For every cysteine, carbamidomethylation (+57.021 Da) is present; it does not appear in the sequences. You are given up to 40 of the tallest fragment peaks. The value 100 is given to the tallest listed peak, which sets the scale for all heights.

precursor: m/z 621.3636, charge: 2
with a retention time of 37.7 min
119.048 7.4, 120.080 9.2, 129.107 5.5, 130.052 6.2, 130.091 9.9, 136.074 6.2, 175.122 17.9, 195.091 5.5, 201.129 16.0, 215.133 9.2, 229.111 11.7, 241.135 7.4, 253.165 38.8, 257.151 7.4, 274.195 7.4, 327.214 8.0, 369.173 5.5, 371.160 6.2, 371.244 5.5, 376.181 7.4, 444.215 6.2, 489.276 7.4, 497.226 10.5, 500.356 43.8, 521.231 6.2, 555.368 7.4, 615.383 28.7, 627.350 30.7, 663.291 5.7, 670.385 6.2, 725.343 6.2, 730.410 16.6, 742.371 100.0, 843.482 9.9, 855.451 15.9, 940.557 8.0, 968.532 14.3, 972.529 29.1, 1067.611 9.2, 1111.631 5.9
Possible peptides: {"LREIDDLIVR": "firm"}
PTMs: none; Mass error: -1.0 ppm; Matched intensity: 66%; Bonds covered: 8 of 9; Order not fixed by the main ion series: L1-R2
Peak identities:
mz,ion
175.122,y1
500.356,y4
615.383,y5
730.410,y6
843.482,y7
972.529,y8
627.350,b5
742.371,b6
855.451,b7
968.532,b8
1067.611,b9
1111.631,y9-NH3
253.165,b2-NH3
725.343,b6-NH3
371.244,a3

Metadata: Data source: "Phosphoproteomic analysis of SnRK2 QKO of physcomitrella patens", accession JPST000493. Protease used: trypsin. The instrument used was TripleTOF 5600.